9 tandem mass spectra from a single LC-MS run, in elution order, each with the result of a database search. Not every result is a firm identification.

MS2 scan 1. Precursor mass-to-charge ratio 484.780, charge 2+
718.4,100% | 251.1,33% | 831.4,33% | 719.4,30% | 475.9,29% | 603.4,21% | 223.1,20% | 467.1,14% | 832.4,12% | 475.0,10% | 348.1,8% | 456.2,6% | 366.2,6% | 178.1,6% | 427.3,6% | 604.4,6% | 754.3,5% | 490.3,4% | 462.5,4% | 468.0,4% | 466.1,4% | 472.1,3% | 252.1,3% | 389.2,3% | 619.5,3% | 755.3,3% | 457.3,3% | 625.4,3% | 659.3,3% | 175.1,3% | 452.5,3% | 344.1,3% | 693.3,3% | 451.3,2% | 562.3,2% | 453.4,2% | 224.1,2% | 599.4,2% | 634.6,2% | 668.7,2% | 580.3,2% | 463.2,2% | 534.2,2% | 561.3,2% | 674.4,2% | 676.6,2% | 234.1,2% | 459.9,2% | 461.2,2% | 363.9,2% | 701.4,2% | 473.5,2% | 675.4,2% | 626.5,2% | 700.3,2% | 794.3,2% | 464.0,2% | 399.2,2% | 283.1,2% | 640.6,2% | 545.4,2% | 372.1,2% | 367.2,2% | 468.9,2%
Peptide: HLN(deam)ITLTR
Certainty: secure
Monoisotopic mass: 967.5451 Da
Explained intensity: 70%
Bond coverage: 7 of 7
What each peak is:
  175.1 y1
  223.1 a2
  251.1 b2
  348.1 b3-H2O
  366.2 b3
  367.2 b3 isotope
  389.2 y3
  475.9 p-H2O 2+
  490.3 y4
  562.3 b5-H2O
  580.3 b5
  603.4 y5
  604.4 y5 isotope
  693.3 b6
  718.4 y6
  719.4 y6 isotope
  831.4 y7
  832.4 y7 isotope

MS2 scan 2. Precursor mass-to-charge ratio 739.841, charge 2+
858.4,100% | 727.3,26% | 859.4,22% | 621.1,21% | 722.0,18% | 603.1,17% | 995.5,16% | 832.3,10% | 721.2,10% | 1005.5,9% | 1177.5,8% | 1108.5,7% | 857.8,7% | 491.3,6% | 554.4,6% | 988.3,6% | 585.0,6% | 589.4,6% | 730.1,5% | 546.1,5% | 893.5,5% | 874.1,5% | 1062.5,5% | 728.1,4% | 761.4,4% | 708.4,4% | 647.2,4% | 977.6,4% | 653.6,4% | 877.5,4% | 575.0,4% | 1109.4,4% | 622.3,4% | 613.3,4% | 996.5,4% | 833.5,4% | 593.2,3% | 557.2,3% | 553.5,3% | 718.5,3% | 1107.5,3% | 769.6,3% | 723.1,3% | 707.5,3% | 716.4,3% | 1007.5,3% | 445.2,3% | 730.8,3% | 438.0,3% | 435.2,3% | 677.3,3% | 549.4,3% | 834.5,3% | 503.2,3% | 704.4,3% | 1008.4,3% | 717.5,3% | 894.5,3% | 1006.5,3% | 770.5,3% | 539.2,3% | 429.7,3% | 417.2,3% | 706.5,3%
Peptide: DGEN(deam)GFPGNVTATAK
Certainty: secure
Monoisotopic mass: 1477.6685 Da
Explained intensity: 46%
Bond coverage: 7 of 14
What each peak is:
  491.3 y5
  593.2 a6
  603.1 b6-H2O
  621.1 b6
  622.3 b6 isotope
  704.4 y7
  761.4 y8
  858.4 y9
  859.4 y9 isotope
  988.3 b10
  1005.5 y10
  1006.5 y10 isotope
  1062.5 y11
  1177.5 y12

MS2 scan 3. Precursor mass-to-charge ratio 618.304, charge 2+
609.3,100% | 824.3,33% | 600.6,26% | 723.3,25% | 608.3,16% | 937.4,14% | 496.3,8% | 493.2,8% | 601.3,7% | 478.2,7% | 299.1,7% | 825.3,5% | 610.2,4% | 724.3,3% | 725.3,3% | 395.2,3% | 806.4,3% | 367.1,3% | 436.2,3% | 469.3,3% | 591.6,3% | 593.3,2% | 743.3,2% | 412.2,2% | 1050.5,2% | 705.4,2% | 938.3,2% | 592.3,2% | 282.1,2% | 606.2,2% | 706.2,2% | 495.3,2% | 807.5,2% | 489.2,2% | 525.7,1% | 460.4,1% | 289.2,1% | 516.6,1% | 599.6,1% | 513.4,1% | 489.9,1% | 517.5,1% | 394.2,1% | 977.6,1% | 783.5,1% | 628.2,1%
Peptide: QGLLTDN(deam)GFNR
Certainty: secure
Monoisotopic mass: 1234.5942 Da
Explained intensity: 74%
Bond coverage: 7 of 10
What each peak is:
  289.2 y2
  299.1 b3
  395.2 b4-NH3
  412.2 b4
  436.2 y3
  469.3 y8 2+
  493.2 y4
  496.3 b5-NH3
  608.3 y5
  609.3 p-H2O 2+
  723.3 y6
  724.3 y6 isotope
  743.3 b7
  806.4 y7-H2O
  807.5 y7-H2O isotope
  824.3 y7
  825.3 y7 isotope
  937.4 y8
  938.3 y8 isotope

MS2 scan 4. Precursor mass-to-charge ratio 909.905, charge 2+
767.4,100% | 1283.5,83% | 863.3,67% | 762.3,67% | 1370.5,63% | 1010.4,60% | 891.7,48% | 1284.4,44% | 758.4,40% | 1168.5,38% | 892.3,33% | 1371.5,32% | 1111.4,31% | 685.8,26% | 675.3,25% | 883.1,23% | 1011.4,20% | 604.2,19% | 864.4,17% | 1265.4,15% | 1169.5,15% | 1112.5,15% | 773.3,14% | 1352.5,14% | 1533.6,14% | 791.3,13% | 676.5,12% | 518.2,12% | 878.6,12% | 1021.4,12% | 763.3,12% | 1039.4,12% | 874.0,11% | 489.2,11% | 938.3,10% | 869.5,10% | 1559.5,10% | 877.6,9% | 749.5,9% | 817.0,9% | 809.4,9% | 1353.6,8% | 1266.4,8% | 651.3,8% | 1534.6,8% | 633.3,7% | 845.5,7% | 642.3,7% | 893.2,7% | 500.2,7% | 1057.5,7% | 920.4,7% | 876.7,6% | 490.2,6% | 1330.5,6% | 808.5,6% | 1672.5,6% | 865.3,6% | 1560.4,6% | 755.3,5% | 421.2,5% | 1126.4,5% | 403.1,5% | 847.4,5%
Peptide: EGVYSN(deam)GTFTSADNDLK
Certainty: secure
Monoisotopic mass: 1817.7956 Da
Explained intensity: 78%
Bond coverage: 14 of 16
What each peak is:
  421.2 a4
  489.2 y4
  518.2 b5-H2O
  604.2 y5
  642.3 y12 2+
  651.3 b6
  675.3 y6
  685.8 y13 2+
  758.4 y14-H2O 2+
  762.3 y7
  763.3 y7 isotope
  767.4 y14 2+
  791.3 b8-H2O
  817.0 y15 2+
  863.3 y8
  864.4 y8 isotope
  938.3 b9-H2O
  1010.4 y9
  1011.4 y9 isotope
  1039.4 b10-H2O
  1057.5 b10
  1111.4 y10
  1112.5 y10 isotope
  1126.4 b11-H2O
  1168.5 y11
  1169.5 y11 isotope
  1265.4 y12-H2O
  1266.4 y12-H2O isotope
  1283.5 y12
  1284.4 y12 isotope
  1330.5 b13
  1352.5 y13-H2O
  1353.6 y13-H2O isotope
  1370.5 y13
  1371.5 y13 isotope
  1533.6 y14
  1534.6 y14 isotope
  1559.5 b15
  1560.4 b15 isotope
  1672.5 b16

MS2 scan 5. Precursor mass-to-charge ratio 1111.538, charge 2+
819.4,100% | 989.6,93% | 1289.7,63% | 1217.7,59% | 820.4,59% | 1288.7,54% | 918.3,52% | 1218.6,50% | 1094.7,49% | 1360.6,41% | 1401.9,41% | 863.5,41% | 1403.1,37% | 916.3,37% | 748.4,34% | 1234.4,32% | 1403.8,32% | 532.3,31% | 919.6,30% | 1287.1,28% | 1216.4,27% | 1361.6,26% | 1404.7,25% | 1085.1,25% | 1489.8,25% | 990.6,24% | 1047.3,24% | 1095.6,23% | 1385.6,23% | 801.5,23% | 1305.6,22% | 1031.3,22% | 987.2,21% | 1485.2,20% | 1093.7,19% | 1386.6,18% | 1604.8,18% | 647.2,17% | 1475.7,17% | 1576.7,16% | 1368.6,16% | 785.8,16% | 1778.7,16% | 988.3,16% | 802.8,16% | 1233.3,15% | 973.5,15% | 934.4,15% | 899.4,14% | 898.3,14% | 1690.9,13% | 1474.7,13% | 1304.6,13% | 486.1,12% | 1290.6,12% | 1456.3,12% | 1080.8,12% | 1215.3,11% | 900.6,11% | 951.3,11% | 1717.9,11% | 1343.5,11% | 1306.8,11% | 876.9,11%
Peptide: SGETEDTTIADIAVATN(deam)SGQIK
Certainty: probable
Monoisotopic mass: 2221.0598 Da
Explained intensity: 41%
Bond coverage: 9 of 21
What each peak is:
  486.1 b5-H2O
  532.3 y5
  647.2 y6
  748.4 y7
  801.5 y8-H2O
  819.4 y8
  820.4 y8 isotope
  918.3 y9
  934.4 b9
  989.6 y10
  990.6 y10 isotope
  1217.7 y12
  1218.6 y12 isotope
  1288.7 y13
  1304.6 b13
  1401.9 y14
  1474.7 b15
  1690.9 b17

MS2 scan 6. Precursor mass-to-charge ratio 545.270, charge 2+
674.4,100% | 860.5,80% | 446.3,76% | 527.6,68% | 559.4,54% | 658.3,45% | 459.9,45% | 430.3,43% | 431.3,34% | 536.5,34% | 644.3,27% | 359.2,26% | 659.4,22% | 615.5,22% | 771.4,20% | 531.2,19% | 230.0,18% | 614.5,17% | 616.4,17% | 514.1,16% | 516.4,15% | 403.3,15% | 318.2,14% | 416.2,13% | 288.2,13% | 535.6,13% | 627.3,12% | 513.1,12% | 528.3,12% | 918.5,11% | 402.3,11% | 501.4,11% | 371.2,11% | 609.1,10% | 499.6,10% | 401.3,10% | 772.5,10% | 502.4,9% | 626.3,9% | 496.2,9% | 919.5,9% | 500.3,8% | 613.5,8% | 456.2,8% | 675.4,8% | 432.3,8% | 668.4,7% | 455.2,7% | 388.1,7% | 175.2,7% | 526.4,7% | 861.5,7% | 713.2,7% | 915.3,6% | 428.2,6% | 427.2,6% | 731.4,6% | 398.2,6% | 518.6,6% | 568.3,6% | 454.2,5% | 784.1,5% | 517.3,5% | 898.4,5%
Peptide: NN(deam)WDLSALR
Certainty: uncertain
Not ruled out: N(deam)NWDLSALR [uncertain]
The peaks do not settle the modification site.
What each peak is (first sequence):
  175.2 y1
  230.0 b2
  288.2 y2
  359.2 y3
  388.1 a3
  398.2 b3-H2O
  416.2 b3
  428.2 y4-H2O
  446.3 y4
  514.1 b4-NH3
  531.2 b4
  536.5 p-H2O 2+
  559.4 y5
  626.3 b5-H2O
  627.3 b5-NH3
  644.3 b5
  674.4 y6
  675.4 y6 isotope
  713.2 b6-H2O
  731.4 b6
  860.5 y7
  861.5 y7 isotope
  898.4 b8-NH3
  915.3 b8

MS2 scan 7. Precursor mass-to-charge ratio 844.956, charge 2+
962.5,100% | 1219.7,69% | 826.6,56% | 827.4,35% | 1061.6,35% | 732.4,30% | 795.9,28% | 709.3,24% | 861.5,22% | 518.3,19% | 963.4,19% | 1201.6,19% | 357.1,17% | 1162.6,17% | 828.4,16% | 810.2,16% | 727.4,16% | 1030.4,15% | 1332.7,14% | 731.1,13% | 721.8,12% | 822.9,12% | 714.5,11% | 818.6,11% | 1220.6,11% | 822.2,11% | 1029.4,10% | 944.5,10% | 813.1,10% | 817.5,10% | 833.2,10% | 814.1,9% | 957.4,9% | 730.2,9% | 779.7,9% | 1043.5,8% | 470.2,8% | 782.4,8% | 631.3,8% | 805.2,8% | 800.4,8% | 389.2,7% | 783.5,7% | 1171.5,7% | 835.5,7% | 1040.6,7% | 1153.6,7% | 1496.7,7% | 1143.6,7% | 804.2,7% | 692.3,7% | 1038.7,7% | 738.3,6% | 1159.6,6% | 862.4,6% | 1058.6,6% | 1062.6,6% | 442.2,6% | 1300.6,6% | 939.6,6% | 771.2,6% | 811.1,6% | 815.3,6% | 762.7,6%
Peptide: LN(deam)QIGTVTETLETIR
Certainty: probable
Not ruled out: LNQ(deam)IGTVTETLETIR [outside chance]
The peaks do not settle the modification site.
Monoisotopic mass: 1687.8992 Da
Explained intensity: 61%
Bond coverage: 11 of 14
What each peak is (first sequence):
  357.1 b3
  389.2 y3
  442.2 a4
  470.2 b4
  518.3 y4
  631.3 y5
  709.3 b7-H2O
  721.8 y13-H2O 2+
  727.4 b7
  731.1 y13 2+
  732.4 y6
  800.4 a8
  861.5 y7
  862.4 y7 isotope
  939.6 b9-H2O
  944.5 y8-H2O
  957.4 b9
  962.5 y8
  963.4 y8 isotope
  1040.6 b10-H2O
  1043.5 y9-H2O
  1058.6 b10
  1061.6 y9
  1062.6 y9 isotope
  1143.6 a11
  1153.6 b11-H2O
  1162.6 y10
  1171.5 b11
  1201.6 y11-H2O
  1219.7 y11
  1220.6 y11 isotope
  1300.6 b12
  1332.7 y12
  1496.7 b14-H2O

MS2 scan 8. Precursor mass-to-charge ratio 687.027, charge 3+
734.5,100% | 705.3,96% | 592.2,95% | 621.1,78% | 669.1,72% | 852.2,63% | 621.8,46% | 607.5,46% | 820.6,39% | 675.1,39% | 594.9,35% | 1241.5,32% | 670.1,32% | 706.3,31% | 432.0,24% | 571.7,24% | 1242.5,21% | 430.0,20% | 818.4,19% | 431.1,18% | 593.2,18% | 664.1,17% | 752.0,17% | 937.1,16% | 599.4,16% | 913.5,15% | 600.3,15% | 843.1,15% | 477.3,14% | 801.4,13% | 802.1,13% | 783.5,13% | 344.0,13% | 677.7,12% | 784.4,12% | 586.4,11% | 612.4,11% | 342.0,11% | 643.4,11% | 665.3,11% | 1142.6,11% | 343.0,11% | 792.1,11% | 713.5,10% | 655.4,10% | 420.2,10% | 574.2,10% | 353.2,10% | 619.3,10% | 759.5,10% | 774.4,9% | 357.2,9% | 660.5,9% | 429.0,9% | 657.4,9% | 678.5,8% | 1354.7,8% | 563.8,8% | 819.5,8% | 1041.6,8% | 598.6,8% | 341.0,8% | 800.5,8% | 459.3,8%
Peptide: DAGLTVNDIDKVILN(deam)GGSTR
Certainty: secure
Monoisotopic mass: 2058.0593 Da
Explained intensity: 59%
Bond coverage: 9 of 19
What each peak is:
  353.2 y7 2+
  357.2 b4
  420.2 y4
  477.3 y5
  571.7 b11 2+ or y11-H2O 2+
  574.2 y6-H2O
  592.2 y6
  593.2 y6 isotope
  612.4 b12-H2O 2+
  621.1 b12 2+
  669.1 b13-H2O 2+
  705.3 y7
  706.3 y7 isotope
  734.5 b14 2+
  752.0 y14 2+
  792.1 b15 2+
  800.5 y8-H2O
  801.4 y15 2+ or y8-NH3
  818.4 y8
  819.5 y8 isotope
  820.6 b16 2+
  852.2 y16 2+
  937.1 y18 2+
  1142.6 b11
  1241.5 b12
  1242.5 b12 isotope
  1354.7 b13

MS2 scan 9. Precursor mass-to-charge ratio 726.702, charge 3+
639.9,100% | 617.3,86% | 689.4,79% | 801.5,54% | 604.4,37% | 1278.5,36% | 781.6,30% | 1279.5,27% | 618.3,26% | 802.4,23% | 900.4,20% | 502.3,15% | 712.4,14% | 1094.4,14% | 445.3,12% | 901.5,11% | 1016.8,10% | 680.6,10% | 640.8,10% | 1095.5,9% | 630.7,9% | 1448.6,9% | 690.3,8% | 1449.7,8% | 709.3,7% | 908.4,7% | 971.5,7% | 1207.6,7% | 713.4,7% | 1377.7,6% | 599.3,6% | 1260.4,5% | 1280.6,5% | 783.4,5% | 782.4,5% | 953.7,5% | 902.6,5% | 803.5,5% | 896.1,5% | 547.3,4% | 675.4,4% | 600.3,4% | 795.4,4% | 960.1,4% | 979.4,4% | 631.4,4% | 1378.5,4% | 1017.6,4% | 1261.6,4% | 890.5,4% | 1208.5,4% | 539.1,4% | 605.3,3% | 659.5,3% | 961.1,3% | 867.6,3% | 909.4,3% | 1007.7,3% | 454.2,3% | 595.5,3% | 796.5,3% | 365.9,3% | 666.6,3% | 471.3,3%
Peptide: SGETGDTFIADLAVAIN(deam)GGQLK
Certainty: secure
Monoisotopic mass: 2177.0852 Da
Explained intensity: 85%
Bond coverage: 15 of 21
What each peak is:
  445.3 y4
  502.3 y5
  547.3 b6
  599.3 y6-H2O
  604.4 b12 2+
  617.3 y6
  618.3 y6 isotope
  630.7 b13-H2O 2+
  639.9 b13 2+
  680.6 b14-H2O 2+
  689.4 b14 2+
  712.4 y7-H2O
  781.6 b16 2+
  783.4 y8-H2O
  795.4 b8
  801.5 y8
  802.4 y8 isotope
  867.6 b18 2+
  896.1 b19 2+
  900.4 y9
  901.5 y9 isotope
  908.4 b9
  909.4 b9 isotope
  960.1 b20 2+
  971.5 y10
  979.4 b10
  1016.8 b21 2+
  1094.4 b11
  1095.5 b11 isotope
  1207.6 b12
  1208.5 b12 isotope
  1278.5 b13
  1279.5 b13 isotope
  1377.7 b14
  1378.5 b14 isotope
  1448.6 b15
  1449.7 b15 isotope

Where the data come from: The protease used was trypsin. Acquisition: CID on LTQ Orbitrap Velos. Fragment masses are of low resolution, good to about 0.5 m/z.